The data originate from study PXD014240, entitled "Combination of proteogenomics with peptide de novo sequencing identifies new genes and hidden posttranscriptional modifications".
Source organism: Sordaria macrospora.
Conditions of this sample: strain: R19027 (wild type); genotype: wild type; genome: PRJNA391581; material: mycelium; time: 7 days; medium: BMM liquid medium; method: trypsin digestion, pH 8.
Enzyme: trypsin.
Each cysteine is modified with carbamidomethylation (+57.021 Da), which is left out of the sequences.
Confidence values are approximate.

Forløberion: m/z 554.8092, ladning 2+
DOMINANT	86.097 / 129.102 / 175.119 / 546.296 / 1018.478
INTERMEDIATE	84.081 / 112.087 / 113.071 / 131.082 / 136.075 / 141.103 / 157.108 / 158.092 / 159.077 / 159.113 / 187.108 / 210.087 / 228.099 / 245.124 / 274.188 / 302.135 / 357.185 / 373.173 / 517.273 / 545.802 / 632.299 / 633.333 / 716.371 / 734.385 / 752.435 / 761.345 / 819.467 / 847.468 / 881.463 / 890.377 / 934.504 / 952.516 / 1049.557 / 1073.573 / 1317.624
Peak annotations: 175.119 = y1, 752.435 = y6, 881.463 = y7, 952.516 = y8, 357.185 = b3, 633.333 = b5, 734.385 = b6, 847.468 = b7, 934.504 = b8, 157.108 = y1-H2O, 158.092 = y1-NH3, 245.124 = y2-NH3, 716.371 = b6-H2O, 545.802 = prec-H2O 2+, 546.296 = prec-NH3 2+, 86.097 = imm. L/I, 112.087 = imm. R-NH3, 136.075 = imm. Y
Possible identities:
1. RAELYTLSR (almost certain, 99%)
Modified residues: none; Chemical formula: C48H81N15O15; Calculated monoisotopic mass: 1107.6037 Da; Error: +0.2 ppm; Explained intensity: 50%; Cleavages seen: 7 of 8; From protein: Uncharacterized protein (SMACR_03665, A0A8S8ZZV3); Residues: 669-677; Observed mass: 1107.604 Da; Residues whose order the peaks leave open: L4-Y5